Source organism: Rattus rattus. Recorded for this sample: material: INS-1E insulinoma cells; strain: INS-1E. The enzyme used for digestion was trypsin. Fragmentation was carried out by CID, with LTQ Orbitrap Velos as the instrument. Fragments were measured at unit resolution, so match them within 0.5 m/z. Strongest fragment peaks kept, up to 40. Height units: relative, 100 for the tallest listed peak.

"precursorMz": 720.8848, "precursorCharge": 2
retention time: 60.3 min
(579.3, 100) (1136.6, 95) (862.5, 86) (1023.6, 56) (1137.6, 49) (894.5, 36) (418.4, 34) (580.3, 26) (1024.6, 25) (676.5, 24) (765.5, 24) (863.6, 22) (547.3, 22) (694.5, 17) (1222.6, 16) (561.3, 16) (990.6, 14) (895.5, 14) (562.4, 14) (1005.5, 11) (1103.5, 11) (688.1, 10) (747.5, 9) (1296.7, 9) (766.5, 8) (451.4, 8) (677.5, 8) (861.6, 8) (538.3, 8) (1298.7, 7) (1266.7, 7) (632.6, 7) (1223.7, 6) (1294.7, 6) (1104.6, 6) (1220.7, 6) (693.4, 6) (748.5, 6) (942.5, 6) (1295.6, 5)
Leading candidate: [+304.2054]-LEEADQLYR, probability 99%
Modifications: an iTRAQ 8-plex tag on the N-terminus
Elemental formula: C56[13C]7H101N16[15N]O21
Calculated monoisotopic mass: 1439.7563 Da
Precursor mass error: -0.9 ppm
Cleavages seen: 7 of 8
Source protein: Protein O-mannosyl-transferase TMTC3 (Tmtc3, A6IG92)
Residues: 550-558
Peak labels: 418.4 (b1); 451.4 (y3); 547.3 (b2); 579.3 (y4); 580.3 (y4 isotope); 676.5 (b3); 677.5 (b3 isotope); 694.5 (y5); 747.5 (b4); 765.5 (y6); 766.5 (y6 isotope); 862.5 (b5); 863.6 (b5 isotope); 894.5 (y7); 895.5 (y7 isotope); 990.6 (b6); 1005.5 (y8-H2O); 1023.6 (y8); 1024.6 (y8 isotope); 1266.7 (b8)